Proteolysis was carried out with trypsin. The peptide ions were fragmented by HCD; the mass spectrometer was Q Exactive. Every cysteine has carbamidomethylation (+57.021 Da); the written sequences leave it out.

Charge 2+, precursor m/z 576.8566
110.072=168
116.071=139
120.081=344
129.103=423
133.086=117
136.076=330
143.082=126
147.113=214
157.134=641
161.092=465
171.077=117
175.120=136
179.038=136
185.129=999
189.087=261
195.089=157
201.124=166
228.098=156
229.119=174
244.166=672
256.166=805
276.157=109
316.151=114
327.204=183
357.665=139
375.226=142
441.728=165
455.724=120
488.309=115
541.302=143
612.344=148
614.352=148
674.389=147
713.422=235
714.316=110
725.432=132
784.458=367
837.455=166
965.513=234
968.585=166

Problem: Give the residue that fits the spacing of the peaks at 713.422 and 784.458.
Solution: gap=71.036; residue=alanine (A); residue mass=71.037

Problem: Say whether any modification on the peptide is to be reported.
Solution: No, there is none to report.

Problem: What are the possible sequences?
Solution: IAALAVEAGIPK (confidence 0.99)

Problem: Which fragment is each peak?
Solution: y1 at 147.113 | y2 at 244.166 | y6 at 614.352 | y7 at 713.422 | y8 at 784.458 | y10 at 968.585 | b2 at 185.129 | b3 at 256.166 | y1-H2O at 129.103 | a2 at 157.134 | internal AA at 143.082 | internal VE-CO at 201.124 | internal VE at 229.119 | internal AALA at 327.204

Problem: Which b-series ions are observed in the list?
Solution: b2 and b3.

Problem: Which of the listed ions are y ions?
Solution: y1, y2, y6, y7, y8 and y10.

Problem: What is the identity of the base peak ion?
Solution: m/z 185.129 is identified as b2, representing the first 2 residues (IA), charge 1+.

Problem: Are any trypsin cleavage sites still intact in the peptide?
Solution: No, none.